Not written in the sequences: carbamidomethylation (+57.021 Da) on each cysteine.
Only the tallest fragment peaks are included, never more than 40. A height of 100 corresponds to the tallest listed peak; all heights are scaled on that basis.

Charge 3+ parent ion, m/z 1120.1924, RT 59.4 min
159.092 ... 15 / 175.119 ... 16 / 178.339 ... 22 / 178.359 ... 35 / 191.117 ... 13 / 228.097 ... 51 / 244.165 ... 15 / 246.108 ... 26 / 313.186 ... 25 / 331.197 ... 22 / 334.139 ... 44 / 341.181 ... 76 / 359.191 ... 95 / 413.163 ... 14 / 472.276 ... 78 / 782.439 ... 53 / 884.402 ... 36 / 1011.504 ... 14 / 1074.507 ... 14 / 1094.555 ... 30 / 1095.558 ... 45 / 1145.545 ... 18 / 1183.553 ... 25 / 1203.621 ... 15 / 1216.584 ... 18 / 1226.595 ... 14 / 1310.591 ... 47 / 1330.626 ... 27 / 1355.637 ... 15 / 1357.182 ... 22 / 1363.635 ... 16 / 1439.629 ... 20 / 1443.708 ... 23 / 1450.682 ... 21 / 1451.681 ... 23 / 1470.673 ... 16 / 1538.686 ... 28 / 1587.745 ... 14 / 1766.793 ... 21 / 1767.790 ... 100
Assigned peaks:
244.165,y2
782.439,y7
1011.504,y9
1183.553,y11
1330.626,y12
1443.708,y13
334.139,b3
191.117,a2
159.092,imm(W)
Peptide: AFDLSWQFYGDNVGESVLFGDNDPESPKPK (prob. 0.60)

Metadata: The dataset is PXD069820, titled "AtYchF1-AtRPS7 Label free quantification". Taxonomy: Arabidopsis thaliana. The sample: material: whole seedlings; time: 11 days old. The digestion used trypsin. Instrument used: Orbitrap Fusion Lumos. Fragmentation used: HCD.